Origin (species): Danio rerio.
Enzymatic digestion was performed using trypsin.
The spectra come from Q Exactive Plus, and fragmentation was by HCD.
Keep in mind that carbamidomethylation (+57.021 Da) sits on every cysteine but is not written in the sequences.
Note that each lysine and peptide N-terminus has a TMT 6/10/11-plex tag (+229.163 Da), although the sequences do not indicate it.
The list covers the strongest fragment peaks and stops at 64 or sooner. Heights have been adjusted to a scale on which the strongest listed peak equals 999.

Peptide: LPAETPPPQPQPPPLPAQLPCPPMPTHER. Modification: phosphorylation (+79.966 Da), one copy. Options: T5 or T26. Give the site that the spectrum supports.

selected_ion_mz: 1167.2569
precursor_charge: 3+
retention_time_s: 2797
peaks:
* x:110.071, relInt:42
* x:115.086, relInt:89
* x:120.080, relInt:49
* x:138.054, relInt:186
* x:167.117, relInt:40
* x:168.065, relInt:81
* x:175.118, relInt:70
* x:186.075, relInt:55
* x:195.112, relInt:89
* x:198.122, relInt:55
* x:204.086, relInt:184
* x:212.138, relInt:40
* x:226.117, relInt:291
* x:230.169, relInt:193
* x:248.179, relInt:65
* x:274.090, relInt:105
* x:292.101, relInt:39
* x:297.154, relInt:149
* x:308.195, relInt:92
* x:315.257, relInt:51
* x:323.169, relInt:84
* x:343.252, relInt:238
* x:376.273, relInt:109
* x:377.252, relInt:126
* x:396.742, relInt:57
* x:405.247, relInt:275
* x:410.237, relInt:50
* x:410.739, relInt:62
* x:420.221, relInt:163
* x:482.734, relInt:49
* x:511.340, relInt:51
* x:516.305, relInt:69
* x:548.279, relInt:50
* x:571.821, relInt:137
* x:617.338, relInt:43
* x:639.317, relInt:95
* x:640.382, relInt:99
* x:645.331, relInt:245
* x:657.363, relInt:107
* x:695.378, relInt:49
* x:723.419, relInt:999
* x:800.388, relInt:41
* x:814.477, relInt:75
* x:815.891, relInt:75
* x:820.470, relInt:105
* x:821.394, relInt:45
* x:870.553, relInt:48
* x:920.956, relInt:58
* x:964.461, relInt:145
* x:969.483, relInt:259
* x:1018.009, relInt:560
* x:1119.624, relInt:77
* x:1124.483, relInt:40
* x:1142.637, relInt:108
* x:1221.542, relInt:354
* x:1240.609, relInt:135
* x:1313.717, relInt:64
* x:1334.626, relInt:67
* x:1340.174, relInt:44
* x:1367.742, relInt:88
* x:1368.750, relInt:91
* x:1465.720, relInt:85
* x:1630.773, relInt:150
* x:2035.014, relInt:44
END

LPAET[Phospho]PPPQPQPPPLPAQLPCPPMPTHER, with T5 as the site. The evidence from y17^2+ at 969.483, y18^2+ at 1018.009 and y10 at 1221.542 fits T5 and not T26.

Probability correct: 99%
Fragment annotation: {"723.419": "b5-H3PO4", "1018.009": "y18^2+", "1221.542": "y10", "226.117": "int PQ", "405.247": "int PPPL", "969.483": "y17^2+", "645.331": "int PPPQPQ", "343.252": "b1", "230.169": "cleaved tag", "420.221": "int PPPQ", "1630.773": "y14", "297.154": "int PAQ", "964.461": "y8", "1240.609": "b9", "1142.637": "b9-H3PO4", "820.470": "b6-H3PO4", "640.382": "b4", "639.317": "y5", "308.195": "int PPL", "1368.750": "b11-H3PO4 iso1", "195.112": "int PP", "1367.742": "b11-H3PO4", "1465.720": "b11", "323.169": "int PPQ", "815.891": "y14^2+", "175.118": "y1", "1334.626": "y11", "920.956": "y16^2+", "198.122": "int PQ-CO", "511.340": "b3", "315.257": "a1", "410.237": "int LPAQ", "548.279": "int PPQPQ", "482.734": "y8^2+", "821.394": "b5", "1340.174": "y24^2+", "2035.014": "y18", "110.071": "immonium H", "167.117": "int PP-CO", "1124.483": "y9"}